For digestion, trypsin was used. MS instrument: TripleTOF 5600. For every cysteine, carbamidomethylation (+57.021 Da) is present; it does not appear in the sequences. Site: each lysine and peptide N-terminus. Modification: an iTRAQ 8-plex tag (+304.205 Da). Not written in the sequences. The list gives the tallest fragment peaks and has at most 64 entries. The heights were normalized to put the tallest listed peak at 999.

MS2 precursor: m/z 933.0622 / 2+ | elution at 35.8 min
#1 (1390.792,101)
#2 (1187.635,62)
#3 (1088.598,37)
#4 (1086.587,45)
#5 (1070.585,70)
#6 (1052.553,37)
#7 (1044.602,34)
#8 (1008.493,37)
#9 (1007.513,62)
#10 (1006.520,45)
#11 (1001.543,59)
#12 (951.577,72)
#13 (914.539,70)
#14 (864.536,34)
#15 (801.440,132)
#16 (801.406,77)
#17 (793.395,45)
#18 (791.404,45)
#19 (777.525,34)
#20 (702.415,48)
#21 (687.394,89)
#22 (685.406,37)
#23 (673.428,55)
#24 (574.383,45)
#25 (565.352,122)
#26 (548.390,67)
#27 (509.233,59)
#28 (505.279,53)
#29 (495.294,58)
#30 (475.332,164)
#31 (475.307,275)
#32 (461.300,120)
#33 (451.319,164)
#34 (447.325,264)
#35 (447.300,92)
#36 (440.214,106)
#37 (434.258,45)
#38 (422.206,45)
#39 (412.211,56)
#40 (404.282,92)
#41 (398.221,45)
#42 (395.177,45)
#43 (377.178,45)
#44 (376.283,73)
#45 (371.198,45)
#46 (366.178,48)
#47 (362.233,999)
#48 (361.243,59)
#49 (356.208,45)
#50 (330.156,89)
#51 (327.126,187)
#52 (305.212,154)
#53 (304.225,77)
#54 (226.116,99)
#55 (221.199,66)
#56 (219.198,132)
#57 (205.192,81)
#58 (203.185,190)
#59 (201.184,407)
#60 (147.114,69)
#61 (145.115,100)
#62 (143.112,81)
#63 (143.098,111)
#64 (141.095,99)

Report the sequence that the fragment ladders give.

Given a precursor m/z of 933.0622 and a charge of 2+, the neutral mass equals 1864.110 Da.

The y ladder begins at 19.018 (water plus a proton) and is read from the C-terminus:
y1 451.319: +432.301 = K(+304.21)
y2 565.352: +114.033 = N
y? 864.536: +299.184 = an unassigned stretch
y? 951.577: +87.041 = S
y? 1390.792: +439.215 = an unassigned stretch
Step from the final y ion to the whole peptide (MH+): 474.33 = a gap consistent with A + V, or G + L/I, after taking off the terminal +304.21

The b series is read from the N-terminus and starts from a proton (1.007):
b1 362.233: +361.226 = G with the terminal +304.21
b? 687.394: +325.161 = an unassigned stretch
b? 801.440: +114.046 = N
b? 914.539: +113.099 = L/I
b? 1088.598: +174.059 = perhaps S + S

b 362.233 plus y 1390.792 differs from the neutral mass plus two protons by 113.10 = L/I
b 687.394 plus y 1390.792 differs from the neutral mass plus two protons by 212.06 = a gap consistent with D + P
b 1088.598 plus y 864.536 differs from the neutral mass plus two protons by 87.01 = S
b 1088.598 plus y 565.352 differs from the neutral mass plus two protons by 212.17 = an unassigned stretch

Partial sequence: GL[212.06]NLSS[212.17]NK. L stands for leucine or isoleucine, which have the same mass.

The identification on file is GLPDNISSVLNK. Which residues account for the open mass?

212.06: PD, 212.080 by calculation
212.17: VL, 212.152 by calculation
Whole peptide: calculated 1864.088 Da, measured 1864.110.

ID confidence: 99%
Fragment ions: y(1) at 451.319, y(2) at 565.352, y(4) at 777.525, y(5) at 864.536, y(6) at 951.577, y(10) at 1390.792, b(1) at 362.233, b(4) at 687.394, b(5) at 801.440, b(6) at 914.539, b(7) at 1001.543, b(8) at 1088.598, b(9) at 1187.635, b(8)-H2O at 1070.585, a(2) at 447.325, internal PDN at 327.126, internal LPDN at 440.214, whole tag at 305.212